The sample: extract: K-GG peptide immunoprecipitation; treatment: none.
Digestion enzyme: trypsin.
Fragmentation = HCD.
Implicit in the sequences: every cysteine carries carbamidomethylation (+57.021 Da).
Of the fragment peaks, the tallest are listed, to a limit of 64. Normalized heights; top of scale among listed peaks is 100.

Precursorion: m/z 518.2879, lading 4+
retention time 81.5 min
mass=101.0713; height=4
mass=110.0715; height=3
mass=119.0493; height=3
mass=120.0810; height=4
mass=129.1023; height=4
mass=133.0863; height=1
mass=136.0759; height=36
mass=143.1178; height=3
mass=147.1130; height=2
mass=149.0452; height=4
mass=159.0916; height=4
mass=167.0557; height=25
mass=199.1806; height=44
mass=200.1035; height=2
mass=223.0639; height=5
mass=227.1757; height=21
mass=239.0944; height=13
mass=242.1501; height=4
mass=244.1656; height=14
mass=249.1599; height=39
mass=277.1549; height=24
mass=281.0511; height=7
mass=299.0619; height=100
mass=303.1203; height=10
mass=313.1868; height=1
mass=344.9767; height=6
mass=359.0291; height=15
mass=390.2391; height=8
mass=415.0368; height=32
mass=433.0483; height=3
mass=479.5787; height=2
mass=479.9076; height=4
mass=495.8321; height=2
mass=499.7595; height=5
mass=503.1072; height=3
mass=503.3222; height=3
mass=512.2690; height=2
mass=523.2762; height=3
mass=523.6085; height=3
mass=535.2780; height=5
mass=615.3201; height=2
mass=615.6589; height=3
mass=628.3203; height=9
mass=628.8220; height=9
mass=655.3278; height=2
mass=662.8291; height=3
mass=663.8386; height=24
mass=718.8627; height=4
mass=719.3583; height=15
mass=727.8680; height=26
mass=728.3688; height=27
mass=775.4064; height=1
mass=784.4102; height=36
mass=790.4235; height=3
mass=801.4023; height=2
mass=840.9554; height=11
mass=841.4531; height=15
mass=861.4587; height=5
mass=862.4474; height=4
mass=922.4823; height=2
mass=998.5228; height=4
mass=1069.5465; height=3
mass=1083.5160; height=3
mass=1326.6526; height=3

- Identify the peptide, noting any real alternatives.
  ILYLIQAWAHAFRNEPK (99%)

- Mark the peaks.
  101.0713 → imm(Q)
110.0715 → imm(H)
120.0810 → imm(F)
129.1023 → y1-H2O
136.0759 → imm(Y)
147.1130 → y1
159.0916 → imm(W)
199.1806 → a2
200.1035 → int. QA
227.1757 → b2
242.1501 → int. IQ
244.1656 → y2
249.1599 → int. LY-CO
277.1549 → int. LY
313.1868 → int. IQA
390.2391 → b3
499.7595 → y8²⁺
503.3222 → b4
512.2690 → int. HAFR
523.2762 → y13³⁺
523.6085 → y13³⁺ 13C
535.2780 → y9²⁺
615.3201 → y15³⁺
615.6589 → y15³⁺ 13C
628.3203 → y10²⁺
628.8220 → y10²⁺ 13C
655.3278 → y11-NH3²⁺
663.8386 → y11²⁺
718.8627 → y12-H2O²⁺
719.3583 → y12-NH3²⁺
727.8680 → y12²⁺
728.3688 → y12²⁺ 13C
775.4064 → y13-H2O²⁺
784.4102 → y13²⁺
790.4235 → y6
840.9554 → y14²⁺
841.4531 → y14²⁺ 13C
861.4587 → y7
922.4823 → y15²⁺
998.5228 → y8
1069.5465 → y9

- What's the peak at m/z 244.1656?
  It is y2 at m/z 244.1656: the last 2 residues (PK), charge 1+.

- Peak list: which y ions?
  y1, y2, y6, y7, y8, y9, y10, y11, y12, y13, y14 and y15.